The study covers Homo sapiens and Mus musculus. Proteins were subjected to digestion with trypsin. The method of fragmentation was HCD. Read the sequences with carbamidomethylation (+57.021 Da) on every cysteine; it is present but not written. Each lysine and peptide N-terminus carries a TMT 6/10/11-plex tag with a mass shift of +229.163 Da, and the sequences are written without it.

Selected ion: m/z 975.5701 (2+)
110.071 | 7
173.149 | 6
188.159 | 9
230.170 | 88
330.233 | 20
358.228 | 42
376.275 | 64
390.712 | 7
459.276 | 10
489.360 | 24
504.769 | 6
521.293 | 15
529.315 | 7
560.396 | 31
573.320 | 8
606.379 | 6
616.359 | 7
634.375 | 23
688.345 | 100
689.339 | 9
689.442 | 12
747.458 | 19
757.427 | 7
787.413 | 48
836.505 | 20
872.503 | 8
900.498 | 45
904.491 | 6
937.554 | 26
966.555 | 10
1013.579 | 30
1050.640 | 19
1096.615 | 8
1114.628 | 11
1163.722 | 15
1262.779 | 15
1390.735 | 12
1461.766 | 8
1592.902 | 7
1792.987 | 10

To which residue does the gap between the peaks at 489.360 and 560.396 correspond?
That is a gap of 71.036, so it matches alanine (A) (residue mass 71.037).

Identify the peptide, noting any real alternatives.
- QTNDVLLTFEALK - high

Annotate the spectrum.
688.345 (b(4)+), 230.170 (whole tag), 376.275 (y(1)+), 787.413 (b(5)+), 900.498 (b(6)+), 358.228 (b(1)+), 560.396 (y(3)+), 1013.579 (b(7)+), 937.554 (y(6)+), 489.360 (y(2)+), 836.505 (y(5)+), 330.233 (a(1)+), 1050.640 (y(7)+), 1163.722 (y(8)+), 1262.779 (y(9)+), 689.442 (y(4)+), 1390.735 (b(10)+), 1114.628 (b(8)+), 966.555 (prec-H2O++), 459.276 (b(2)+), 1096.615 (b(8)-H2O+), 872.503 (a(6)+), 1461.766 (b(11)+), 573.320 (b(3)+), 1592.902 (y(12)+)

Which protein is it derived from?
DDB1- and CUL4-associated factor 1 (DCAF1, Q9Y4B6, Homo sapiens), residues 364 to 376; the same sequence is also encoded elsewhere (other genes: 1).

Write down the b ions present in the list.
b1, b2, b3, b4, b5, b6, b7, b8, b10 and b11.